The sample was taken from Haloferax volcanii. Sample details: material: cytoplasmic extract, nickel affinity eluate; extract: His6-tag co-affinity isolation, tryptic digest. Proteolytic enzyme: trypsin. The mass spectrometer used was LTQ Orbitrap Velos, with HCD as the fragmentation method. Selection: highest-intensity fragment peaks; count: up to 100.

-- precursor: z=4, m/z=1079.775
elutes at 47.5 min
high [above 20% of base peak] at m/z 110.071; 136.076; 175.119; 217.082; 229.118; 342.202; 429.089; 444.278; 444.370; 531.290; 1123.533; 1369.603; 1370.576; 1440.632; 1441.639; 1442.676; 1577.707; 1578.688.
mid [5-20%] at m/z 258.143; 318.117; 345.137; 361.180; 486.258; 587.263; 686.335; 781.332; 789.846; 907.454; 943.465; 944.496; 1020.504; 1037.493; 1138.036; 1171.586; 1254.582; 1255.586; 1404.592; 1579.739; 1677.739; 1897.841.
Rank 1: LESEQVTGVLDLILSEMADAYAAGYVHADMSEYNVAVGER
Estimated probability: 0.90
Modifications: none; Chemical formula: C187H291N47O66S2; Calculated monoisotopic mass: 4315.0301 Da; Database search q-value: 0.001; Residues the ladder does not order: L1-Q5, T7-V9, L10-D11, L12-V26, S31-E32, Y33-V35, A36-V37, G38-E39
Fragment matches:
immonium H	110.071
immonium Y	136.076
y1	175.119
int. VTG	258.143
int. LDL	342.202
int. SEQ	345.137
y3	361.180
y5	531.290
b5	587.263
b6	686.335
y8	907.454
b9	943.465
y10	1123.533
b11	1171.586
y11	1254.582
y11 isotope	1255.586
y12	1369.603
y13	1440.632
y14	1577.707